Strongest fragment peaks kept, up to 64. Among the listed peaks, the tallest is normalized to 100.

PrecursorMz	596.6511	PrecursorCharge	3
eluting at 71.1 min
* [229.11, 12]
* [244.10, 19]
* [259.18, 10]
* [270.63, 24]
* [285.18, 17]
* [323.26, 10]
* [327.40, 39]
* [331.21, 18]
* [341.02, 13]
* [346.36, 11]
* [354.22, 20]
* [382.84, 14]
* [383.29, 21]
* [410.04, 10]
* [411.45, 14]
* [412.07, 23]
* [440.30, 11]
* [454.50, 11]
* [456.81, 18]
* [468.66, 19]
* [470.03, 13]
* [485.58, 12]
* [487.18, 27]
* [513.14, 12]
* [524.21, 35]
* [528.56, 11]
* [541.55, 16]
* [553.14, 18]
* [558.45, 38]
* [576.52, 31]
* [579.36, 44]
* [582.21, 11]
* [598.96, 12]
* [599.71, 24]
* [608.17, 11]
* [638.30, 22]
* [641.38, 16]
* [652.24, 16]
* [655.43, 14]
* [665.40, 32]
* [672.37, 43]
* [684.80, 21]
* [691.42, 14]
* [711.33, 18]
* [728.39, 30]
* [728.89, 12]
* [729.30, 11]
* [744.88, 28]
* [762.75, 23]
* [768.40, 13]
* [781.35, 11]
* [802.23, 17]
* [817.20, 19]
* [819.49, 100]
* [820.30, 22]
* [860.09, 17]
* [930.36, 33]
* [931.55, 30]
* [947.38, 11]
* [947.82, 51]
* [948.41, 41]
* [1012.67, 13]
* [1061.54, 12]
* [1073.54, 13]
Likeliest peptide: SNGLLNEIQFNNLVGR, probability 99%
Modifications: none
Chemical formula: C77H126N24O25
Calculated mass: 1786.9326 Da
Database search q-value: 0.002
Annotation:
259.18 b3
331.21 y3
354.22 b4-H2O
485.58 b9 2+ or b5
558.45 y5
655.43 y6-NH3
672.37 y6
711.33 b7-NH3
728.39 b7
819.49 y7
820.30 y7 isotope
947.38 y8

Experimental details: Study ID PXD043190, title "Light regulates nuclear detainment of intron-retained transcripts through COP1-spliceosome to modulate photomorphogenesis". This one is from Arabidopsis thaliana. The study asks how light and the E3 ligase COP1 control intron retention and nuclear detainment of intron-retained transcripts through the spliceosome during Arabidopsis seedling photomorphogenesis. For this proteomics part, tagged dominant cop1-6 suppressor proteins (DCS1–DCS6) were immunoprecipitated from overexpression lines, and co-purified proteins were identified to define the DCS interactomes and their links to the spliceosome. Sample details: genotype: DCS6 overexpression (YFP tag); treatment: immunoprecipitation bait DCS6 (YFP tag). The digestion used trypsin. Instrument and fragmentation method: Orbitrap Fusion, HCD. MS2 resolution: low (0.5 m/z tolerance).